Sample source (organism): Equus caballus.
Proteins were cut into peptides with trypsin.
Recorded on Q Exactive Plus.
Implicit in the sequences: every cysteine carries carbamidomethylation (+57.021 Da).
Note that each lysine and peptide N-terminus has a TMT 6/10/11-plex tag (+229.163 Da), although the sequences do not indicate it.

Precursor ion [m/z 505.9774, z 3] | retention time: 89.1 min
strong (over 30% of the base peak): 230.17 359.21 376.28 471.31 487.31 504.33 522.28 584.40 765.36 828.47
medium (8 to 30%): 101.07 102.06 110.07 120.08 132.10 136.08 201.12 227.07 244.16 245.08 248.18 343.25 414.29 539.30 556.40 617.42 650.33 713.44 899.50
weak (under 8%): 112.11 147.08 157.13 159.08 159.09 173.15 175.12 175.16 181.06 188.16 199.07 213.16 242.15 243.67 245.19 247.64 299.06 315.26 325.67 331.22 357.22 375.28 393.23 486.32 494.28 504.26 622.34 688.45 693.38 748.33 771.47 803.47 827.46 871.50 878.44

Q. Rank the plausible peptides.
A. LAGLEDALQK (0.99)

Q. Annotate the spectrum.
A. intact tag (230.17), y1 (376.28), y2 (504.33), y2-17 (487.31), b6 (828.47), b4 (584.40), b3 (471.31), b7 (899.50), b1 (343.25), immonium E (102.06), ED-18 internal (227.07), y3 (617.42), b5 (713.44), b2 (414.29), y2-17^2 (244.16), ED internal (245.08), a4 (556.40), immonium Q (101.07), a1 (315.26), y2-18 (486.32), y5 (803.47), LQ internal (242.15)